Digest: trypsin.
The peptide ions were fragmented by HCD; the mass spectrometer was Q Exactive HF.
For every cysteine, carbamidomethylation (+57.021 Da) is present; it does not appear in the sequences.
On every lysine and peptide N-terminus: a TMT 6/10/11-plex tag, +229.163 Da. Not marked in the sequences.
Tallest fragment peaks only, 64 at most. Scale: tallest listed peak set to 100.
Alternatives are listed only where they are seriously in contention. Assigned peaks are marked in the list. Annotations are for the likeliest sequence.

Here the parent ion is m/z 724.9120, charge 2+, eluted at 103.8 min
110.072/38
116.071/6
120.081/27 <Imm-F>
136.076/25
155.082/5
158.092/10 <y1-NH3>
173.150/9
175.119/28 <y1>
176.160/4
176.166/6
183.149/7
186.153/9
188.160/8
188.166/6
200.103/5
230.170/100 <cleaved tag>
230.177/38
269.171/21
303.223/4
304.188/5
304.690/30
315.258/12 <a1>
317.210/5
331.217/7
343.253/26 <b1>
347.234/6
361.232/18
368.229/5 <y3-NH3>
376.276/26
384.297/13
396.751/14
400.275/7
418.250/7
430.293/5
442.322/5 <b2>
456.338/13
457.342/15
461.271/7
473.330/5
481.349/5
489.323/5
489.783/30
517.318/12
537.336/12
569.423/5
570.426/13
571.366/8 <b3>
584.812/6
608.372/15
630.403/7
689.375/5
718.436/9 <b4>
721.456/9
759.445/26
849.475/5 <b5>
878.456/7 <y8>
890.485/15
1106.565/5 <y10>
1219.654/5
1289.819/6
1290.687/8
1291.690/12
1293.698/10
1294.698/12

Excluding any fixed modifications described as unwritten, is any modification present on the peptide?
No modifications to list.

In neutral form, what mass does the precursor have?
The m/z less the proton mass (1.00728), all multiplied by 2, is 1447.809 Da.

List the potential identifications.
- LVEFMASGPIR | very strong, 99%